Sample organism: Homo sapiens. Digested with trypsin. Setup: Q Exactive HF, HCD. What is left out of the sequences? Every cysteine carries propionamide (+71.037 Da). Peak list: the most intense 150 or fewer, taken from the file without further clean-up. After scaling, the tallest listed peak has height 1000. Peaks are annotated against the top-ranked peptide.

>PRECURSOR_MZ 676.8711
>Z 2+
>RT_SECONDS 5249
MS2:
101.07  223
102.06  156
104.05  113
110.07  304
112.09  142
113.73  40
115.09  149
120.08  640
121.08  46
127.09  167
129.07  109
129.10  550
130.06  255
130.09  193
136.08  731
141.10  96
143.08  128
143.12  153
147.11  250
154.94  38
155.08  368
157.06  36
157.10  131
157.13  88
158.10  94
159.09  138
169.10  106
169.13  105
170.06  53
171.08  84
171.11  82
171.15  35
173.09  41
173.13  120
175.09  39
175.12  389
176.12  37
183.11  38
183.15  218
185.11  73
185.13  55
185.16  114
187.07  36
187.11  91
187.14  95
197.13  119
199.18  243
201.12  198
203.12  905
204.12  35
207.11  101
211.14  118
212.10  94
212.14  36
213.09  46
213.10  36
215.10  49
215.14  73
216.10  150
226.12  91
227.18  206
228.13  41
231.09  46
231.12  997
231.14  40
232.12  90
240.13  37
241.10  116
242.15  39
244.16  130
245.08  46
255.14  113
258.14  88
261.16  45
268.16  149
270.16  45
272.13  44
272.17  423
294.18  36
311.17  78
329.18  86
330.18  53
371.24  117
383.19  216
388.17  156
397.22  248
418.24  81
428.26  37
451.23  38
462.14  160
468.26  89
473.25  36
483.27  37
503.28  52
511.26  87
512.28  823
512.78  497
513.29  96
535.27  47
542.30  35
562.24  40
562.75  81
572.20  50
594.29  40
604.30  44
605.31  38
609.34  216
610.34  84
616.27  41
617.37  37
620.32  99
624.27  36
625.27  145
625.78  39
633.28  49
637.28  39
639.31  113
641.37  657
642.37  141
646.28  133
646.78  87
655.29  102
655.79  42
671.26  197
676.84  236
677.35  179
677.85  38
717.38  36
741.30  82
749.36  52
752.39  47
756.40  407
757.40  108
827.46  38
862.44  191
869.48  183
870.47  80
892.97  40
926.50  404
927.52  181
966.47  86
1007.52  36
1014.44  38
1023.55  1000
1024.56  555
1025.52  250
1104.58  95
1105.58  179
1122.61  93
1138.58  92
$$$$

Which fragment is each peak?
101.07 → Q immonium
104.05 → M immonium
112.09 → R-NH3 immonium
175.12 → y1
176.12 → y1 13C
203.12 → a2
204.12 → a2 13C
231.12 → b2
232.12 → b2 13C
255.14 → y2-NH3
268.16 → internal-PGL
272.17 → y2
383.19 → internal-PGLD
503.28 → y10-H2O++
512.28 → y10++
512.78 → y10++ 13C
641.37 → y6
642.37 → y6 13C
756.40 → y7
757.40 → y7 13C
869.48 → y8
926.50 → y9
1023.55 → y10
1024.56 → y10 13C
1122.61 → y11

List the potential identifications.
MVVPGLDGAQIPR, confident

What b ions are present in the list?
b2.